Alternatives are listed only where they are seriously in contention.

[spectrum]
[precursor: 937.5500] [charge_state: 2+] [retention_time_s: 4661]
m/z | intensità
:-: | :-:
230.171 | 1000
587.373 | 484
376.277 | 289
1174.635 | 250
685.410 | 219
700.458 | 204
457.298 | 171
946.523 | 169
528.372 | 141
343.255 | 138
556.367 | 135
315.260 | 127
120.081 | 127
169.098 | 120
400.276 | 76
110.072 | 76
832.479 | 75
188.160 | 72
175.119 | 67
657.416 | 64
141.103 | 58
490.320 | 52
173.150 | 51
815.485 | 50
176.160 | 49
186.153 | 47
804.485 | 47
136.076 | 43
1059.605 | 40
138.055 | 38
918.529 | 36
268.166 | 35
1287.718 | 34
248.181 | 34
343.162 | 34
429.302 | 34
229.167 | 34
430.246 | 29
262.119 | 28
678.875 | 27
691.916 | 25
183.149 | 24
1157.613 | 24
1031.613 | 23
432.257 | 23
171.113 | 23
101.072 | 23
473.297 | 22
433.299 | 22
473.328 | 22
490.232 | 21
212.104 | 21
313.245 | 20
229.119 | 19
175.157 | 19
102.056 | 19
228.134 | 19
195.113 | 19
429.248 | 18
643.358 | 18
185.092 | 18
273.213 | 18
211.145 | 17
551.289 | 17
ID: (tmt)-LGGVEFNIDLPNK(tmt)
Probability correct: 99%
Molecular formula: C80[13C]8H142N18[15N]2O24
Calculated mass: 1873.0715 Da
Explained intensity: 80%
Bonds covered: 12 of 12
Protein's organism: Mus musculus
Neutral mass: 1873.085 Da
Peaks accounted for:
imm. E: 102.056
imm. F: 120.081
int. LP-CO: 183.149
int. LP: 211.145
int. PN: 212.104
int. NI: 228.134
int. VE: 229.119
intact tag: 230.171
int. FN: 262.119
a(1): 315.260
int. NID: 343.162
b(1): 343.255
y(1): 376.277
b(2): 400.276
a(3): 429.302
b(3): 457.298
y(2)-NH3: 473.297
int. VEFN: 490.232
y(2): 490.320
a(4): 528.372
b(4): 556.367
y(3): 587.373
a(5): 657.416
b(5): 685.410
y(4): 700.458
a(6): 804.485
y(5): 815.485
b(6): 832.479
a(7): 918.529
b(7): 946.523
a(8): 1031.613
b(8): 1059.605
b(9)-NH3: 1157.613
b(9): 1174.635
b(10): 1287.718

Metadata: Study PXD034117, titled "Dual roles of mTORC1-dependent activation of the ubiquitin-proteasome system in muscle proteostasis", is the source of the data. The sample analysed here came from Mus musculus. Recorded for this sample: material: skeletal muscle. Enzymatic digestion was performed using trypsin. Instrument: Q Exactive HF.